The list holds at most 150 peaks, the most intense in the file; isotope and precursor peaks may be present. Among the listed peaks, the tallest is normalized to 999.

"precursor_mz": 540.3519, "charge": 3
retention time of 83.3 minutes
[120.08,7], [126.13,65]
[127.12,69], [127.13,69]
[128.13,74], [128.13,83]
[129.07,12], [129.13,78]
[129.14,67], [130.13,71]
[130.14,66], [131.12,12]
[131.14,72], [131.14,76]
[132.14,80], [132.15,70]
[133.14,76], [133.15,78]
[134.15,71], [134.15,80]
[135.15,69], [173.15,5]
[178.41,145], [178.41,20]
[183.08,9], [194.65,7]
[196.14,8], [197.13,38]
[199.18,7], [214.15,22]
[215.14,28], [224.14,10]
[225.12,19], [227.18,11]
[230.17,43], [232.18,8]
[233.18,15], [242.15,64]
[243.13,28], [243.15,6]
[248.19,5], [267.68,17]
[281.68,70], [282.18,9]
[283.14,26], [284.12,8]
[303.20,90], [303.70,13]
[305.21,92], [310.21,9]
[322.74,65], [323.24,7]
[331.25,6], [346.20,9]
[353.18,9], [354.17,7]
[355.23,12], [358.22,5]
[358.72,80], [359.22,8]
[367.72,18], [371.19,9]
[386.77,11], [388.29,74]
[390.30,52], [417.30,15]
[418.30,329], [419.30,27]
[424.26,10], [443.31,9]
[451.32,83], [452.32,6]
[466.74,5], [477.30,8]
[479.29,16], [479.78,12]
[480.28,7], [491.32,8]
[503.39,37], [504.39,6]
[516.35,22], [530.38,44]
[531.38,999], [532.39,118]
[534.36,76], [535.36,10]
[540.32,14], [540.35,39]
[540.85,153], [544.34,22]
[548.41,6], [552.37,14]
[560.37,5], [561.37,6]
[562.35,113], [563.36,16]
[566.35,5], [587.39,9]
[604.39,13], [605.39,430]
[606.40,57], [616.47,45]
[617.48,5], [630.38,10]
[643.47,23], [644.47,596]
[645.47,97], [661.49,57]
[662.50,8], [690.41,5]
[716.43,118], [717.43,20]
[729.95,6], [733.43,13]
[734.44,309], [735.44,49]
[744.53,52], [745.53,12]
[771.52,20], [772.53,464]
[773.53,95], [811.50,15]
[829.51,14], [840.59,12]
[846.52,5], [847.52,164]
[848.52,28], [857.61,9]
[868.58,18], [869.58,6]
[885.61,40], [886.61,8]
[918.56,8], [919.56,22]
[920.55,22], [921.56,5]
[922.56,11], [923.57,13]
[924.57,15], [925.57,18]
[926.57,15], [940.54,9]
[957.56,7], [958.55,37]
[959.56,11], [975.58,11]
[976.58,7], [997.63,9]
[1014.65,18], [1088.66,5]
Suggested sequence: [TMTpro]-LLLQLEAT[Dehydrated]K[TMTpro]
Estimated confidence: 90%
PTMs: a TMTpro tag on the N-terminus, dehydration on T8 and a TMTpro tag on K9
Molecular formula: C63[13C]14H133N13[15N]4O19
Calculated monoisotopic mass: 1618.0315 Da
Explained intensity: 82%
Cleavages seen: 8 of 8
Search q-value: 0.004
Source protein: Dynactin subunit 2 (DCTN2, Q13561)
Position in protein: 177-185
Neutral mass: 1618.034 Da
Order not shown by the fragments: none
Fragment assignments:
m/z 126.13: reporter ion
m/z 127.12: reporter ion
m/z 127.13: reporter ion
m/z 128.13: reporter ion
m/z 128.13: reporter ion
m/z 129.13: reporter ion
m/z 129.14: reporter ion
m/z 130.13: reporter ion
m/z 130.14: reporter ion
m/z 131.14: reporter ion
m/z 131.14: reporter ion
m/z 132.14: reporter ion
m/z 132.15: reporter ion
m/z 133.14: reporter ion
m/z 133.15: reporter ion
m/z 134.15: reporter ion
m/z 134.15: reporter ion
m/z 135.15: reporter ion
m/z 199.18: int. LL-CO
m/z 214.15: int. LQ-CO
m/z 215.14: int. LE-CO
m/z 225.12: int. LE-H2O
m/z 227.18: int. LL
m/z 242.15: int. LQ
m/z 243.13: int. LE
m/z 243.15: int. LQ iso1
m/z 267.68: y(2)++
m/z 284.12: int. EAT[Dehydrated]
m/z 303.20: y(3)++
m/z 303.70: y(3)++ iso1
m/z 305.21: intact tag
m/z 353.18: int. QLE-H2O
m/z 355.23: int. LLQ
m/z 358.72: y(4)-H2O++
m/z 359.22: y(4)-H2O++ iso1
m/z 367.72: y(4)++
m/z 371.19: int. QLE
m/z 390.30: a(1)
m/z 418.30: b(1)
m/z 419.30: b(1) iso1
m/z 424.26: y(5)++
m/z 451.32: y(1)
m/z 452.32: y(1) iso1
m/z 479.29: y(6)-H2O++
m/z 479.78: y(6)-NH3++
m/z 480.28: y(6)-NH3++ iso1
m/z 503.39: a(2)
m/z 504.39: a(2) iso1
m/z 516.35: y(2)-H2O
m/z 531.38: b(2)
m/z 532.39: b(2) iso1
m/z 534.36: y(2)
m/z 535.36: y(2) iso1
m/z 540.35: precursor+++
m/z 587.39: y(3)-H2O
m/z 605.39: y(3)
m/z 606.40: y(3) iso1
m/z 616.47: a(3)
m/z 617.48: a(3) iso1
m/z 644.47: b(3)
m/z 645.47: b(3) iso1
m/z 716.43: y(4)-H2O
m/z 717.43: y(4)-H2O iso1
m/z 734.44: y(4)
m/z 735.44: y(4) iso1
m/z 744.53: a(4)
m/z 745.53: a(4) iso1
m/z 772.53: b(4)
m/z 773.53: b(4) iso1
m/z 829.51: y(5)-H2O
m/z 847.52: y(5)
m/z 848.52: y(5) iso1
m/z 857.61: a(5)
m/z 868.58: b(5)-NH3
m/z 869.58: b(5)-NH3 iso1
m/z 885.61: b(5)
m/z 886.61: b(5) iso1
m/z 957.56: y(6)-H2O
m/z 958.55: y(6)-NH3
m/z 959.56: y(6)-NH3 iso1
m/z 975.58: y(6)
m/z 976.58: y(6) iso1
m/z 997.63: b(6)-NH3
m/z 1014.65: b(6)
m/z 1088.66: y(7)

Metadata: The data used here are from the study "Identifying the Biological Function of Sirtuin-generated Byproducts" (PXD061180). The sample material stems from Homo sapiens. The sample: strain: HCT116; material: cell lysate; extract: soluble fraction after 48-58 °C heat gradient; multiplexed treatments: water control, O-acetyl-ADP-ribose, ADP-ribose, nicotinamide, NAD, AMP (1 mM each). Digested with trypsin. The fragmentation method was HCD, and the measurements were made on Orbitrap Fusion Lumos.